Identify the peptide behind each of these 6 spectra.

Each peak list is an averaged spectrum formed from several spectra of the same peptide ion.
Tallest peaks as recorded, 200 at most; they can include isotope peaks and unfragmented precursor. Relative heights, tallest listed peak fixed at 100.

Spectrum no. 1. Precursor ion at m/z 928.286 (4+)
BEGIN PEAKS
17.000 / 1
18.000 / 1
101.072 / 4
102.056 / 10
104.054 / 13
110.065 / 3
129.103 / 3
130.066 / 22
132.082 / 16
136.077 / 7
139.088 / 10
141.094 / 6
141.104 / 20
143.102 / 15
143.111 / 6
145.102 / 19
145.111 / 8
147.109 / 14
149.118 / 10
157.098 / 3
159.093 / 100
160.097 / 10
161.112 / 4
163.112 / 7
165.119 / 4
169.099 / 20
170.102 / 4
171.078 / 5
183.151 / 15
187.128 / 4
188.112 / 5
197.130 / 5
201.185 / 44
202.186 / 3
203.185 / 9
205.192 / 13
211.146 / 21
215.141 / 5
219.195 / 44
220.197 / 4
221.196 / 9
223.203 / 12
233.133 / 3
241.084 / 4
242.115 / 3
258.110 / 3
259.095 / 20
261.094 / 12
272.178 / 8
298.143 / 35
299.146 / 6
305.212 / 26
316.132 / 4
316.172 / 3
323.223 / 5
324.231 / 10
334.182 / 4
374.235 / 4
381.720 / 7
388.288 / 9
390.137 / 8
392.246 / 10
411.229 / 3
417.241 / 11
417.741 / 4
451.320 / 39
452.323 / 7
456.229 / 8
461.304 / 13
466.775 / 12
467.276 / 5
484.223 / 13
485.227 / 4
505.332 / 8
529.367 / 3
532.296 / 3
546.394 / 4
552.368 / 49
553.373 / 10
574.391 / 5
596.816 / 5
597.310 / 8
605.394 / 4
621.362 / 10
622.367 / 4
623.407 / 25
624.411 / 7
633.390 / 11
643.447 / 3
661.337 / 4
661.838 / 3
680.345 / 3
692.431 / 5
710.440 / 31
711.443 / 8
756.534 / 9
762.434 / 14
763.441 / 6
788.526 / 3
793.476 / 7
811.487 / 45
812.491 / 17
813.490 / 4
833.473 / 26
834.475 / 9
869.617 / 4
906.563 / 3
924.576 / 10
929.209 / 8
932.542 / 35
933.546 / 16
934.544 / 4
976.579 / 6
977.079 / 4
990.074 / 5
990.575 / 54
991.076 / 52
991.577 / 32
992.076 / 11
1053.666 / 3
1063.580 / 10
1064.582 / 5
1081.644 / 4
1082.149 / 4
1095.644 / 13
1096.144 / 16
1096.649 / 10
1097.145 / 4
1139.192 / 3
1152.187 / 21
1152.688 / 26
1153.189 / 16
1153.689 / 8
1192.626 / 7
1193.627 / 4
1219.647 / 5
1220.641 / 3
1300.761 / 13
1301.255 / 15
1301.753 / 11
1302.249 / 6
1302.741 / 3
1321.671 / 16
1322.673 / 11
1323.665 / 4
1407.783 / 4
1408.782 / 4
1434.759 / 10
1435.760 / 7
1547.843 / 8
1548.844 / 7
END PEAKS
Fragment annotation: 451.320: y1 +K(+304.21); 552.368: y2 +T; 623.407: y3 +A; 710.440: y4 +S; 811.487: y5 +T; 924.576: y6 +L; 1407.783: y10; 392.246: b1 +(+304.21)-S; 505.332: b2 +L; 633.390: b3 +Q; 762.434: b4 +E; 833.473: b5 +A; 932.542: b6 +V; 1063.580: b7 +M; 1192.626: b8 +E; 1321.671: b9 +E; 1434.759: b10 +I; 1547.843: b11 +I; 990.575: b12 2+ +K(+304.21); 1095.644: b14 2+ +PI; 1152.187: b15 2+ +L; 1300.761: b18 2+ +PAE; 692.431: y4-H2O; 793.476: y5-H2O; 906.563: y6-H2O; 605.394: a3; 141.104: internal PA-CO; 169.099: internal PA; 183.151: internal PI-CO; 197.130: internal LT-H2O; 211.146: internal PI; 215.141: internal LT; 241.084: internal EE-H2O; 258.110: internal QE; 259.095: internal EE; 261.094: internal ME; 298.143: internal PAE; 316.132: internal EW; 324.231: internal PIL; 390.137: internal MEE; 411.229: internal LPAE; 484.223: internal PAEW; 546.394: internal IK(+304.21); 597.310: internal PAEWL; 621.362: internal PILPAE; 643.447: internal IK(+304.21)P; 756.534: internal IIK(+304.21)P; 788.526: internal EIIK(+304.21); 101.072: immonium Q; 102.056: immonium E; 104.054: immonium M; 159.093: immonium W; 305.212: cleaved tag; 160.097: immonium W isotope; 170.102: internal PA isotope; 299.146: internal PAE isotope; 452.323: y1 isotope; 485.227: internal PAEW isotope; 553.373: y2 isotope; 622.367: internal PILPAE isotope; 624.411: y3 isotope; 711.443: y4 isotope; 763.441: b4 isotope; 812.491: y5 isotope; 813.490: y5 2nd isotope; 834.475: b5 isotope; 933.546: b6 isotope; 934.544: b6 2nd isotope; 991.076: b12 2+ isotope; 991.577: b12 2+ 2nd isotope; 992.076: b12 2+ 3rd isotope; 1064.582: b7 isotope; 1096.144: b14 2+ isotope; 1096.649: b14 2+ 2nd isotope; 1097.145: b14 2+ 3rd isotope; 1152.688: b15 2+ isotope; 1153.189: b15 2+ 2nd isotope; 1153.689: b15 2+ 3rd isotope; 1193.627: b8 isotope; 1301.255: b18 2+ isotope; 1301.753: b18 2+ 2nd isotope; 1302.249: b18 2+ 3rd isotope; 1322.673: b9 isotope; 1323.665: b9 2nd isotope; 1408.782: y10 isotope; 1435.760: b10 isotope; 1548.844: b11 isotope
ID: (+304.21)-SLQEAVMEEIIK(+304.21)PILPAEWLTSATK(+304.21)
P(correct): 99%
Mods: an iTRAQ 8-plex tag on the N-terminus, an iTRAQ 8-plex tag on K12 and an iTRAQ 8-plex tag on K25; Protein: S-adenosylmethionine synthase (metK, P0A817); Species: Escherichia coli

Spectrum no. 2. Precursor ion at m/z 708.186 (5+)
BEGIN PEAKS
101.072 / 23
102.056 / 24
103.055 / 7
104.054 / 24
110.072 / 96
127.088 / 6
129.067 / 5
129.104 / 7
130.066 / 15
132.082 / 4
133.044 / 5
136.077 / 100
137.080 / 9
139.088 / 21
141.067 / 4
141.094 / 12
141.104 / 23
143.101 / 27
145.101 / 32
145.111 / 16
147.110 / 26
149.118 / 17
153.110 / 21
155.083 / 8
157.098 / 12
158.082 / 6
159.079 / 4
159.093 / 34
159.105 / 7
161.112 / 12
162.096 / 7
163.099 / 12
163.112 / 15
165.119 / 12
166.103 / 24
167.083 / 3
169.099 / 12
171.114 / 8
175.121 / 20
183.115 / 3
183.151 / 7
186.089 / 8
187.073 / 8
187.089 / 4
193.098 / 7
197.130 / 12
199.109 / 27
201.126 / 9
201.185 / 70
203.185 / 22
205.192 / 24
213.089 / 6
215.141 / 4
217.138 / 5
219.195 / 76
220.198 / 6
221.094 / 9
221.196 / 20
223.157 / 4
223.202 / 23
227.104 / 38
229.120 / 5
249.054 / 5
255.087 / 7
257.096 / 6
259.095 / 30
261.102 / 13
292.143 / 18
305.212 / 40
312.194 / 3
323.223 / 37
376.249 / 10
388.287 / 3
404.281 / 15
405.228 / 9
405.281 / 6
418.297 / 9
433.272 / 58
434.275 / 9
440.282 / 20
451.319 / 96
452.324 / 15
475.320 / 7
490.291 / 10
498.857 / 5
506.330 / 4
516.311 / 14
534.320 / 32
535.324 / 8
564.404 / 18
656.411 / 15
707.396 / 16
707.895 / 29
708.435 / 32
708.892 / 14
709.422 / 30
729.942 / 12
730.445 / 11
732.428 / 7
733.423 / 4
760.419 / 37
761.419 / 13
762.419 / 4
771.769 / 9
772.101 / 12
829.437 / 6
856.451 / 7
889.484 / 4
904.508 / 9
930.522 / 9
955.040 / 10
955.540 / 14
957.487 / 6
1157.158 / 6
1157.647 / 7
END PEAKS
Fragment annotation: 451.319: y1 +K(+304.21); 498.857: y3 2+ +LK(+304.21); 656.411: y6 2+ +GEE; 729.942: y7 2+ +F; 904.508: y9 2+ +WY; 955.040: y10 2+ +T; 1157.158: y14 2+; 771.769: y14 3+; 433.272: b1 +(+304.21)-Q; 534.320: b2 +T; 760.419: b4 +PE; 930.522: b6 +IG; 516.311: b2-H2O; 506.330: a2; 732.428: a4; 292.143: internal PGH; 405.228: internal PGHL; 101.072: immonium Q; 102.056: immonium E; 104.054: immonium M; 110.072: immonium H; 136.077: immonium Y; 159.093: immonium W; 305.212: cleaved tag; 137.080: immonium Y isotope; 434.275: b1 isotope; 452.324: y1 isotope; 535.324: b2 isotope; 730.445: y7 2+ isotope; 733.423: a4 isotope; 761.419: b4 isotope; 762.419: b4 2nd isotope; 772.101: y14 3+ isotope; 955.540: y10 2+ isotope; 1157.647: y14 2+ isotope
ID: (+304.21)-QTPEIGYMPGHLTWYFGEELK(+304.21)K(+304.21)
P(correct): 98%
Mods: an iTRAQ 8-plex tag on the N-terminus, an iTRAQ 8-plex tag on K21 and an iTRAQ 8-plex tag on K22; Protein: Protein/nucleic acid deglycase 1 (hchA, P31658); Species: Escherichia coli

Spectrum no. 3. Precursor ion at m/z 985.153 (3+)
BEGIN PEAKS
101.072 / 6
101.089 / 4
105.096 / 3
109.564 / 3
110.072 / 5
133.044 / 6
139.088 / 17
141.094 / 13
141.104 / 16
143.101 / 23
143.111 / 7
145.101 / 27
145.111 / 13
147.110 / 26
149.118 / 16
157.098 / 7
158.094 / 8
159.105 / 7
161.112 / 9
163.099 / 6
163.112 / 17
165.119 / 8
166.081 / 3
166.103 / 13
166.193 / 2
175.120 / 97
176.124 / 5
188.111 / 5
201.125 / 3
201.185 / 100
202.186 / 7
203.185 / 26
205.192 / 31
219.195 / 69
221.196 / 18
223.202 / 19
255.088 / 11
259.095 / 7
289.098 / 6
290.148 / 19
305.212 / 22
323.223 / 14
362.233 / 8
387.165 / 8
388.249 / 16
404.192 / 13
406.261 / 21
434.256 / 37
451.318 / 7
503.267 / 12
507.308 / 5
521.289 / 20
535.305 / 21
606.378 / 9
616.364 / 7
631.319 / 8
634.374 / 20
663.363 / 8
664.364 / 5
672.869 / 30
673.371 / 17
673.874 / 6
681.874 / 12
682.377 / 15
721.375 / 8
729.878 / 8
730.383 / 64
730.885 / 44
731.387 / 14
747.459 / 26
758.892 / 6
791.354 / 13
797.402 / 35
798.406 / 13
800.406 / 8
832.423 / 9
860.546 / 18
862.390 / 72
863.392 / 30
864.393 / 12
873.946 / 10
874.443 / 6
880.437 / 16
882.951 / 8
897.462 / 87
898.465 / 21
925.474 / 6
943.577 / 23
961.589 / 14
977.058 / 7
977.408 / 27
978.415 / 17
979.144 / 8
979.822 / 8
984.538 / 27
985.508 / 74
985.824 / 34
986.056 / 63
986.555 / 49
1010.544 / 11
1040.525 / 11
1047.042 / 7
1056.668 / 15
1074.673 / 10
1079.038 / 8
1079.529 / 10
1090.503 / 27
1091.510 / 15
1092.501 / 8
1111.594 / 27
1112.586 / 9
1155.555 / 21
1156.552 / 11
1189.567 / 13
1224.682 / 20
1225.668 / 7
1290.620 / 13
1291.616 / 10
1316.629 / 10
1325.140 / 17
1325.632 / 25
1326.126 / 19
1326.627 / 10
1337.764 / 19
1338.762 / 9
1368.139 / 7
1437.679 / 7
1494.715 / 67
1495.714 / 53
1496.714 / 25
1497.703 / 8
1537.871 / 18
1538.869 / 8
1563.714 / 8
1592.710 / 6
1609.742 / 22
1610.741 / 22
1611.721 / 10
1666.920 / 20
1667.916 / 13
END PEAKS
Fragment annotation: 175.120: y1 +R; 290.148: y2 +D; 404.192: y3 +N; 503.267: y4 +V; 631.319: y5 +Q; 791.354: y6 +C(+57.02); 862.390: y7 +A; 977.408: y8 +D; 1090.503: y9 +L; 1189.567: y10 +V; 1290.620: y11 +T; 1437.679: y12 +F; 1494.715: y13 +G; 1609.742: y14 +N(+0.98); 1079.038: y16 2+ +K(+304.21)D; 406.261: b1 +(+304.21)-T; 535.305: b2 +E; 682.377: b3 +F; 797.402: b4 +D; 672.869: b6 2+ +K(+304.21)D; 730.383: b7 2+ +N(+0.98); 758.892: b8 2+ +G; 832.423: b9 2+ +F; 882.951: b10 2+ +T; 158.094: y1-NH3; 387.165: y3-NH3; 1592.710: y14-NH3; 721.375: b7-H2O 2+; 873.946: b10-H2O 2+; 507.308: a2; 979.144: precursor-H2O 3+; 663.363: internal DK(+304.21)D; 101.072: immonium Q; 133.044: immonium C(cam); 305.212: cleaved tag; 176.124: y1 isotope; 664.364: internal DK(+304.21)D isotope; 673.371: b6 2+ isotope; 673.874: b6 2+ 2nd isotope; 730.885: b7 2+ isotope; 731.387: b7 2+ 2nd isotope; 798.406: b4 isotope; 863.392: y7 isotope; 864.393: y7 2nd isotope; 874.443: b10-H2O 2+ isotope; 978.415: y8 isotope; 1079.529: y16 2+ isotope; 1091.510: y9 isotope; 1092.501: y9 2nd isotope; 1291.616: y11 isotope; 1495.714: y13 isotope; 1496.714: y13 2nd isotope; 1497.703: y13 3rd isotope; 1610.741: y14 isotope; 1611.721: y14 2nd isotope
ID: (+304.21)-TEFDK(+304.21)DN(+0.98)GFTVLDAC(+57.02)QVNDR
P(correct): 99%
Mods: an iTRAQ 8-plex tag on the N-terminus, an iTRAQ 8-plex tag on K5, deamidation on N7 and carbamidomethylation on C15; Protein: Agmatinase (speB, P60651); Species: Escherichia coli

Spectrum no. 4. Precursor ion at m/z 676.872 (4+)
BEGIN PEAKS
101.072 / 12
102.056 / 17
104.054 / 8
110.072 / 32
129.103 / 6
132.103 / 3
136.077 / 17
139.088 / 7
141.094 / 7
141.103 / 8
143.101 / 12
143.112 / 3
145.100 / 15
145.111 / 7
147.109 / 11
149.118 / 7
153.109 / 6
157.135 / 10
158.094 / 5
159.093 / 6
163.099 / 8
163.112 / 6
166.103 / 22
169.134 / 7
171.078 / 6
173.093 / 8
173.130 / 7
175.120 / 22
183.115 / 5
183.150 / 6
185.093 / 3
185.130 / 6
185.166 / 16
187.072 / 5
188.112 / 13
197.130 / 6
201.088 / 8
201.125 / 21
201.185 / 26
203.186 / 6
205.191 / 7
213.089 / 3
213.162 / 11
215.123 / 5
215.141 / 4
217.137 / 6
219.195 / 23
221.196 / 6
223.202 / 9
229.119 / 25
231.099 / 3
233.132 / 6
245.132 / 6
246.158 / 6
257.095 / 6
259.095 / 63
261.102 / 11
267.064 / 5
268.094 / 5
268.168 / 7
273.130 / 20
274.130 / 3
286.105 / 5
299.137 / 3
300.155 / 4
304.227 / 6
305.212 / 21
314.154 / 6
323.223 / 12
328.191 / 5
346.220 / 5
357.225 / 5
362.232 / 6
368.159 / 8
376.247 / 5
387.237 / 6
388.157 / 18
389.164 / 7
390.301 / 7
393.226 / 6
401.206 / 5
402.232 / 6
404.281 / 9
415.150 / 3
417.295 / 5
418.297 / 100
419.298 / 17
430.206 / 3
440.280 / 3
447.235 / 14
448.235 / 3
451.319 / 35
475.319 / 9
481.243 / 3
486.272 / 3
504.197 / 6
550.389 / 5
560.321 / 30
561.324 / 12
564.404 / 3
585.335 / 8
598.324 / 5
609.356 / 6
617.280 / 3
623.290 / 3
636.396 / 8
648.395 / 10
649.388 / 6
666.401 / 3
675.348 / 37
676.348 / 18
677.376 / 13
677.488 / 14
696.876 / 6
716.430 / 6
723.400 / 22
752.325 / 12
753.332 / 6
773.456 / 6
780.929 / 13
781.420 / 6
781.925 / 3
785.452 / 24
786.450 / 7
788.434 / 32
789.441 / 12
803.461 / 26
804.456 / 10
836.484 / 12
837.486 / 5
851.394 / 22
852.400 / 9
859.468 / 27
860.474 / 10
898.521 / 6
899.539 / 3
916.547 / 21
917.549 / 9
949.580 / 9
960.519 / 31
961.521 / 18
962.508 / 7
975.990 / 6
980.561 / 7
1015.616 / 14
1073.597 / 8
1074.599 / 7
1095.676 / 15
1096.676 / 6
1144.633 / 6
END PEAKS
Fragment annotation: 175.120: y1 +R; 246.158: y2 +A; 447.235: y4 +NS; 560.321: y5 +I; 788.434: y7 +ID; 859.468: y8 +A; 960.519: y9 +T; 1073.597: y10 +L; 1144.633: y11 +A; 418.297: b1 +(+304.21)-L; 716.430: b5; 803.461: b6 +S; 916.547: b7 +I; 1015.616: b8 +V; 158.094: y1-NH3; 430.206: y4-NH3; 785.452: b6-H2O; 390.301: a1; 299.137: internal PSGG; 300.155: internal AID; 328.191: internal VID; 389.164: internal STEA; 401.206: internal TAID; 102.056: immonium E; 305.212: cleaved tag; 419.298: b1 isotope; 448.235: y4 isotope; 561.324: y5 isotope; 786.450: b6-H2O isotope; 789.441: y7 isotope; 804.456: b6 isotope; 860.474: y8 isotope; 917.549: b7 isotope; 961.521: y9 isotope; 962.508: y9 2nd isotope; 1074.599: y10 isotope
ID: (+304.21)-LPSGGSIVIDSTEALTAIDINSAR
P(correct): 99%
Mods: an iTRAQ 8-plex tag on the N-terminus; Protein: Ribonuclease E (rne, P21513); Species: Escherichia coli

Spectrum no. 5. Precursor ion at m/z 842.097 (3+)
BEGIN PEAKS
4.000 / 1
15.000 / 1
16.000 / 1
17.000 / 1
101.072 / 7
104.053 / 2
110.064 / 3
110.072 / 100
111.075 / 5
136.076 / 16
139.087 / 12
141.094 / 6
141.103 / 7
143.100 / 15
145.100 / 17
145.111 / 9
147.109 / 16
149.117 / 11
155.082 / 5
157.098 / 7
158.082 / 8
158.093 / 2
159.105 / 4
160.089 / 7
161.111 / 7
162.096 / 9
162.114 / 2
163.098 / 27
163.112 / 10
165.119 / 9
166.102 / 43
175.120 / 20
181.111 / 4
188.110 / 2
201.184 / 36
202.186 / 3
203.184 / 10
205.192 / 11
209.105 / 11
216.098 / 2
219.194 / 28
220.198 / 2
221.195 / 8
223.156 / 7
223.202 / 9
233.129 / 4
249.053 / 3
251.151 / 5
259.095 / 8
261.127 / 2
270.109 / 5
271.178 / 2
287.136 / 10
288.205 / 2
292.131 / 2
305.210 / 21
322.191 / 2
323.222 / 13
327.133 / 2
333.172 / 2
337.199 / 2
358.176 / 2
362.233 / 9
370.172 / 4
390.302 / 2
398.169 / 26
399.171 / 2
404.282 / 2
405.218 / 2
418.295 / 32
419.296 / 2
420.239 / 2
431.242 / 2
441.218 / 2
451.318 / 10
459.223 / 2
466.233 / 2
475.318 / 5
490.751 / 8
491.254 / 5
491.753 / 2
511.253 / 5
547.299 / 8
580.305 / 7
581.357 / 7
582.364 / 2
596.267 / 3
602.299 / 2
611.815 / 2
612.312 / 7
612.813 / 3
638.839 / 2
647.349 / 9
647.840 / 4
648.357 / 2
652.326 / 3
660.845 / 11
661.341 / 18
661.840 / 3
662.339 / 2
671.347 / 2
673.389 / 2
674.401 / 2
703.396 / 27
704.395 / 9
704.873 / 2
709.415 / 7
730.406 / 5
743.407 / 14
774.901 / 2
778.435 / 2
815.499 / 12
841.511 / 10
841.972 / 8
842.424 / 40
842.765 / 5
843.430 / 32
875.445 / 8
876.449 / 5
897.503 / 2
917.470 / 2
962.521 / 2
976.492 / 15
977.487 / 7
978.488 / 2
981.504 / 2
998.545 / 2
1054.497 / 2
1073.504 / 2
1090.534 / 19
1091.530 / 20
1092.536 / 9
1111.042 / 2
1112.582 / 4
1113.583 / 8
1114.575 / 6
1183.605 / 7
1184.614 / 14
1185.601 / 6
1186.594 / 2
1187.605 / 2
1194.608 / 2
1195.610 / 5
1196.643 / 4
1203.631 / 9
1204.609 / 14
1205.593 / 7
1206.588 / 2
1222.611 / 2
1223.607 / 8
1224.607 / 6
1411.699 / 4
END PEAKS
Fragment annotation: 175.120: y1 +R; 288.205: y2 +I; 547.299: y5 +GMA; 703.396: y7 +GV; 875.445: y9 +GD; 976.492: y10 +T; 1090.534: y11 +N; 1203.631: y12 +I; 602.299: y12 2+; 1411.699: y14 +AH; 418.295: b1 +(+304.21)-I; 581.357: b2 +Y; 709.415: b3 +Q; 897.503: b5 +ST; 998.545: b6 +T; 1113.583: b7 +N(+0.98); 1184.614: b8 +A; 661.341: b9 2+ +H; 774.901: b11 2+ +IN; 158.093: y1-NH3; 271.178: y2-NH3; 1073.504: y11-NH3; 1185.601: y12-H2O; 778.435: b4-H2O; 981.504: b6-NH3; 652.326: b9-H2O 2+; 390.302: a1; 322.191: internal AHI; 101.072: immonium Q; 104.053: immonium M; 110.072: immonium H; 136.076: immonium Y; 305.210: cleaved tag; 111.075: immonium H isotope; 419.296: b1 isotope; 582.364: b2 isotope; 661.840: b9 2+ isotope; 662.339: b9 2+ 2nd isotope; 704.395: y7 isotope; 876.449: y9 isotope; 977.487: y10 isotope; 978.488: y10 2nd isotope; 1091.530: y11 isotope; 1092.536: y11 2nd isotope; 1114.575: b7 isotope; 1186.594: y12-H2O isotope; 1187.605: y12-H2O 2nd isotope
ID: (+304.21)-IYQSTTN(+0.98)AHINTGDGVGMAIR
P(correct): 95%
Mods: an iTRAQ 8-plex tag on the N-terminus and deamidation on N7; Protein: Succinate dehydrogenase flavoprotein subunit (sdhA, P0AC41); Species: Escherichia coli

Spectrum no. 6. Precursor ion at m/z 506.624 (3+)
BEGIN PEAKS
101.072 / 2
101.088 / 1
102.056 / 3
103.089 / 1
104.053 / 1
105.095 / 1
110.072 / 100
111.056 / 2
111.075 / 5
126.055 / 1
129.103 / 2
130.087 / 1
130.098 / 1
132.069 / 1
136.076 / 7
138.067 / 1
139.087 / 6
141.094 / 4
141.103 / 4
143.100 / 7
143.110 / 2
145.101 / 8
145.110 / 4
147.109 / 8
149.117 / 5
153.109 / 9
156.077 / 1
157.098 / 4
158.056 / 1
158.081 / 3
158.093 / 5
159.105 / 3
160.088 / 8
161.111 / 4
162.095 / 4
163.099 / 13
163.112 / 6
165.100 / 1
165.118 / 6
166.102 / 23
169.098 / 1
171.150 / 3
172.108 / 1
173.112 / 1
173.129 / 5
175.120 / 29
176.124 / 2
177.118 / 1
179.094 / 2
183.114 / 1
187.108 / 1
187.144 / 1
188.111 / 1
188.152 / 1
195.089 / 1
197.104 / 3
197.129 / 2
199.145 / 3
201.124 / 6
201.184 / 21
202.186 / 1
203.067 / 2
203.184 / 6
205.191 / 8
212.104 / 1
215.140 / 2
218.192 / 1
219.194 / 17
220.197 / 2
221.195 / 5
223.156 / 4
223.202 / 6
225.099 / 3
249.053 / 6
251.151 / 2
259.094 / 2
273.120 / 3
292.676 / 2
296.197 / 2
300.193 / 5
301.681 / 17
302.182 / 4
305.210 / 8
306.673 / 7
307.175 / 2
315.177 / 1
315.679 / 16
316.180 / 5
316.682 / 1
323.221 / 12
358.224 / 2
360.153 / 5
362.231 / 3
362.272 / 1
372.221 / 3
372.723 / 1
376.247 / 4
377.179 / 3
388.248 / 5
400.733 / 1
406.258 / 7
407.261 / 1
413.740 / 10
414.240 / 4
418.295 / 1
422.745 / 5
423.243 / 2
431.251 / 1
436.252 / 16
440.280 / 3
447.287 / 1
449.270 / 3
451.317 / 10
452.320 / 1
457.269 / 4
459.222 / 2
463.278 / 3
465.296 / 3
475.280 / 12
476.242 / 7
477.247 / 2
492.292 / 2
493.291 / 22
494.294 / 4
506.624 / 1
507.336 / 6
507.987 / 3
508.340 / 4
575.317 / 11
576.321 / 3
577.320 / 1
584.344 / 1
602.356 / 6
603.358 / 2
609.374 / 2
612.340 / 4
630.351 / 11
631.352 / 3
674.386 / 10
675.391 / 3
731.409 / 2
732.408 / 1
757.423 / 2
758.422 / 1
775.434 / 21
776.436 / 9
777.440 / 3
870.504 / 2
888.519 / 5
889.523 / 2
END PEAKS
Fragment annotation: 175.120: y1 +R; 377.179: y3 +SD; 476.242: y4 +V; 575.317: y5 +V; 674.386: y6 +V; 775.434: y7 +T; 888.519: y8 +I; 406.258: b1 +(+304.21)-T; 493.291: b2 +S; 630.351: b3 +H; 315.679: b3 2+; 372.221: b4 2+ +I; 422.745: b5 2+ +T; 158.093: y1-NH3; 273.120: y2-NH3; 360.153: y3-NH3; 459.222: y4-NH3; 757.423: y7-H2O; 870.504: y8-H2O; 436.252: y8-NH3 2+; 475.280: b2-H2O; 612.340: b3-H2O; 306.673: b3-H2O 2+; 413.740: b5-H2O 2+; 463.278: b6-H2O 2+; 465.296: a2; 602.356: a3; 506.624: precursor 3+; 169.098: internal VS-H2O; 171.150: internal VV-CO; 173.129: internal TV-CO; 183.114: internal TV-H2O; 187.108: internal VS; 187.144: internal IT-CO; 197.104: internal SH-CO; 197.129: internal IT-H2O; 199.145: internal VV; 201.124: internal TV; 203.067: internal SD; 215.140: internal IT; 223.156: internal HI-CO; 225.099: internal SH; 251.151: internal HI; 300.193: internal TVV; 110.072: immonium H; 305.210: cleaved tag; 111.075: immonium H isotope; 176.124: y1 isotope; 307.175: b3-H2O 2+ isotope; 316.180: b3 2+ isotope; 316.682: b3 2+ 2nd isotope; 372.723: b4 2+ isotope; 407.261: b1 isotope; 414.240: b5-H2O 2+ isotope; 423.243: b5 2+ isotope; 477.247: y4 isotope; 494.294: b2 isotope; 576.321: y5 isotope; 577.320: y5 2nd isotope; 603.358: a3 isotope; 631.352: b3 isotope; 675.391: y6 isotope; 758.422: y7-H2O isotope; 776.436: y7 isotope; 777.440: y7 2nd isotope; 889.523: y8 isotope
ID: (+304.21)-TSHITVVVSDR
P(correct): 99%
Mods: an iTRAQ 8-plex tag on the N-terminus; Protein: Large ribosomal subunit protein uL22 (rplV, P61175); Species: Escherichia coli

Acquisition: The sample comes from Escherichia coli. Which fragmentation method? HCD.